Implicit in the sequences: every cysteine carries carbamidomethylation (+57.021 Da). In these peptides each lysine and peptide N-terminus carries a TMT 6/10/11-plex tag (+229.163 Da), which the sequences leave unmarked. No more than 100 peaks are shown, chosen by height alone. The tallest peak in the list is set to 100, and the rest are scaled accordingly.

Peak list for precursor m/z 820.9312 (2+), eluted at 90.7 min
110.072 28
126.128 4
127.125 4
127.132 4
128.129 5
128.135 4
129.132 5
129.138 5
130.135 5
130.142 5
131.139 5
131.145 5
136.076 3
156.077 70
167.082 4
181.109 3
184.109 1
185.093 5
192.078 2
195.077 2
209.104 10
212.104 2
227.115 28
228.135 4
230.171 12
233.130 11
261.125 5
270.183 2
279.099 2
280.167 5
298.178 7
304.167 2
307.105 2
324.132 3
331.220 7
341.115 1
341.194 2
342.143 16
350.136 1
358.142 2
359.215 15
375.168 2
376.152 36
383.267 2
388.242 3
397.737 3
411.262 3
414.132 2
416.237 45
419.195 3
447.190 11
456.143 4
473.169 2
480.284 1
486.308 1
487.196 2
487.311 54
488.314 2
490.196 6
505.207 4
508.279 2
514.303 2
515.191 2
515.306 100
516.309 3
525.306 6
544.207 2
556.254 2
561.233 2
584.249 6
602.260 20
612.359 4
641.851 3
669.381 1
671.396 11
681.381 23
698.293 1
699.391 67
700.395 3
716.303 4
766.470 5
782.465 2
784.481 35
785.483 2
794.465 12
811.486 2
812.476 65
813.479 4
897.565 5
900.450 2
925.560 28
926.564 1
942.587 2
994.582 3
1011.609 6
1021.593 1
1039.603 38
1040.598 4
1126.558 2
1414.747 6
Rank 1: EGVPSIINPYDAH, 99%
Formula: C71[13C]4H114N17[15N]O23
Calculated monoisotopic mass: 1639.8409 Da
Share of listed intensity explained: 93%
Protein match: Electron transfer flavoprotein small subunit (Dhaf_2776, B8FX81)
Species: Desulfitobacterium hafniense
Neutral mass: 1639.848 Da
Peptide ends: one end was not made by the enzyme
Ion assignments:
ion	m/z
y1	156.077
y2	227.115
y3	342.143
y4	505.207
y5	602.260
y6	716.303
y10	1126.558
b1	359.215
b2	416.237
b3	515.306
b4	612.359
b5	699.391
b6	812.476
b7	925.560
b8	1039.603
b11	1414.747
y2-H2O	209.104
y3-H2O	324.132
y4-H2O	487.196
y5-H2O	584.249
y6-H2O	698.293
b5-H2O	681.381
b6-H2O	794.465
b8-H2O	1021.593
a1	331.220
a2	388.242
a3	487.311
a5	671.396
a6	784.481
a7	897.565
a8	1011.609
PS-H2O internal	167.082
NP-CO internal	184.109
PS internal	185.093
NP internal	212.104
IN internal	228.135
PY-CO internal	233.130
PY internal	261.125
YD internal	279.099
PSI-H2O internal	280.167
PSI internal	298.178
YDA internal	350.136
NPY internal	375.168
PYD internal	376.152
PSII internal	411.262
PYDA internal	447.190
NPYD internal	490.196
PSIIN internal	525.306
immonium H	110.072
immonium Y	136.076
intact tag	230.171
tag reporter	126.128
tag reporter	127.125
tag reporter	127.132
tag reporter	128.129
tag reporter	128.135
tag reporter	129.132
tag reporter	129.138
tag reporter	130.135
tag reporter	130.142
tag reporter	131.139
tag reporter	131.145
a3 isotope	488.314
b3 isotope	516.309
b5 isotope	700.395
a6 isotope	785.483
b6 isotope	813.479
b7 isotope	926.564
b8 isotope	1040.598

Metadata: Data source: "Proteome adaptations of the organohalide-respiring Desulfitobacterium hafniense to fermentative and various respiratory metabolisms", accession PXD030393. Sample organism: Desulfitobacterium hafniense DCB-2. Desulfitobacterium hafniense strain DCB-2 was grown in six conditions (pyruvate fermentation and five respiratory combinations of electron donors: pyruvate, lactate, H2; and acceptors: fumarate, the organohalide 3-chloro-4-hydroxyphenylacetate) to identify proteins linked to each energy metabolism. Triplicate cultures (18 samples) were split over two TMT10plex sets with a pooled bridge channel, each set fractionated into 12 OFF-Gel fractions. The sample: strain: DCB-2; material: cells; extract: OFF-Gel peptide fraction; fraction: 01. The peptides come from proteins digested with trypsin. Precursors were fragmented using HCD; instrument: Orbitrap Fusion Lumos.